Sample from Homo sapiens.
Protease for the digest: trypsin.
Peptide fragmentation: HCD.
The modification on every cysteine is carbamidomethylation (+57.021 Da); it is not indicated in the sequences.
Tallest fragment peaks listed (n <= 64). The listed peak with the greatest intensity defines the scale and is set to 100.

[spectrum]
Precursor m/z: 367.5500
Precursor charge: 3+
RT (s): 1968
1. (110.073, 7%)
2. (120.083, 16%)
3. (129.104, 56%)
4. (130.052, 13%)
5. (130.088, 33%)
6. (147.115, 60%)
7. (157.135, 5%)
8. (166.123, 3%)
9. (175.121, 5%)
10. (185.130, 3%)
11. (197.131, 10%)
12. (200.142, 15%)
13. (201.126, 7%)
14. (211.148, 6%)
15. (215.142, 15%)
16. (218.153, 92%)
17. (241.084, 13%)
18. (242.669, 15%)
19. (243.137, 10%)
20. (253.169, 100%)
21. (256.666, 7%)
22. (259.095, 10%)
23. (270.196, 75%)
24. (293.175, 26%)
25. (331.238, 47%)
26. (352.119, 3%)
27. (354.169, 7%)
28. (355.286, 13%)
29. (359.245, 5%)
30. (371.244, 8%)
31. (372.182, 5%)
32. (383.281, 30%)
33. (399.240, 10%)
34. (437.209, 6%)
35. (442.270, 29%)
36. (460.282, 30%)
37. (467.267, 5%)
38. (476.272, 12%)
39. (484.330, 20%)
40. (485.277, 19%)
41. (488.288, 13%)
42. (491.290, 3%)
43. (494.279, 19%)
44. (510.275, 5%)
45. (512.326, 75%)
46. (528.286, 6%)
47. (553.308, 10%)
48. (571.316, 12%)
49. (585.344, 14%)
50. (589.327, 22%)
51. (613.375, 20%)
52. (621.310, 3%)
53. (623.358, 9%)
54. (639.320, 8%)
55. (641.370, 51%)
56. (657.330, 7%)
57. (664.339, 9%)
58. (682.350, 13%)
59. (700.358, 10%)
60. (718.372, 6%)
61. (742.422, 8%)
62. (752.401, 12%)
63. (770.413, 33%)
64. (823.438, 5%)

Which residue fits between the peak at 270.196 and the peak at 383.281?
The step is 113.085; leucine or isoleucine (L/I) has residue mass 113.084 and matches it.

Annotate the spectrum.
- y1+, 147.115
- y2+, 218.153
- y3+, 331.238
- y3++, 166.123
- y4+, 460.282
- y5+, 589.327
- y6+, 718.372
- y8++, 494.279
- b2+, 270.196
- b3+, 383.281
- b4+, 512.326
- b4++, 256.666
- b5+, 641.370
- b6+, 770.413
- y1-H2O+, 129.104
- y1-NH3+, 130.088
- y2-H2O+, 200.142
- y2-NH3+, 201.126
- y4-H2O+, 442.270
- y5-H2O+, 571.316
- y6-H2O+, 700.358
- y8-H2O++, 485.277
- b2-NH3+, 253.169
- b5-H2O+, 623.358
- b6-H2O+, 752.401
- a3+, 355.286
- a4+, 484.330
- a5+, 613.375
- a6+, 742.422
- internal IA-CO, 157.135
- internal IA, 185.130
- internal IQ(deam)-CO, 215.142
- internal Q(deam)E-H2O, 241.084
- internal IQ(deam), 243.137
- internal Q(deam)E, 259.095
- internal IQ(deam)E-H2O, 354.169
- internal IQ(deam)E, 372.182
- internal RIQ(deam), 399.240
- internal RIQ(deam)E, 528.286

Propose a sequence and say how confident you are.
LRIQ(deam)EEIAK
Chance of being right: 99%
Competing matches: nothing close

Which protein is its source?
UPF0561 protein C2orf68 (C2orf68, Q2NKX9), residues 153 to 161.